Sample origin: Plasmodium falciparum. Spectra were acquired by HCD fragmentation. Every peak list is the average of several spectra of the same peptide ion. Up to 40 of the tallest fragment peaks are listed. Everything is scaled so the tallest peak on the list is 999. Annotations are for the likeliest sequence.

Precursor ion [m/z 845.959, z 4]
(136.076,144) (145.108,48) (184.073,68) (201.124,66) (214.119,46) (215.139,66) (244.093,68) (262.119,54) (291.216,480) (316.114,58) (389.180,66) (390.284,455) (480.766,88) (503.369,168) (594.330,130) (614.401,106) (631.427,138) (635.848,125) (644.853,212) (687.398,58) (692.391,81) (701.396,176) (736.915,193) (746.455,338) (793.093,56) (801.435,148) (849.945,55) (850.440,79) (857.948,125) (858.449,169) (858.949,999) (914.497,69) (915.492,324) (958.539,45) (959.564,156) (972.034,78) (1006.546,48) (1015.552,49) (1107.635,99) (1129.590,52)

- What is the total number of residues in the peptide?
  27 residues long.

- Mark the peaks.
  291.216 -> y1 +K(+144.10), 390.284 -> y2 +V, 503.369 -> y3 +I, 631.427 -> y4 +Q, 746.455 -> y5 +D, 959.564 -> y7 +NV, 389.180 -> b2 +(+144.10)-ED, 480.766 -> b6++, 594.330 -> b8++ +LN, 644.853 -> b9++ +T, 701.396 -> b10++ +L, 736.915 -> b11++ +A, 801.435 -> b12++ +E, 858.949 -> b13++ +D, 915.492 -> b14++ +L, 972.034 -> b15++ +L, 1015.552 -> b16++ +S, 614.401 -> y4-NH3, 635.848 -> b9-H2O++, 692.391 -> b10-H2O++, 849.945 -> b13-H2O++, 850.440 -> b13-NH3++, 1006.546 -> b16-H2O++, 1129.590 -> b19-NH3++, 201.124 -> internal LS, 214.119 -> internal NV, 215.139 -> internal TL, 244.093 -> internal DQ, 262.119 -> internal FN, 316.114 -> internal AED, 145.108 -> tag ion

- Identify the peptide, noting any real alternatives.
  (+144.10)-EDALK(+144.10)DLNTLAEDLLSSGTFNVDQIVK(+144.10) [confident, 99%]

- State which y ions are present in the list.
  y1, y2, y3, y4, y5 and y7.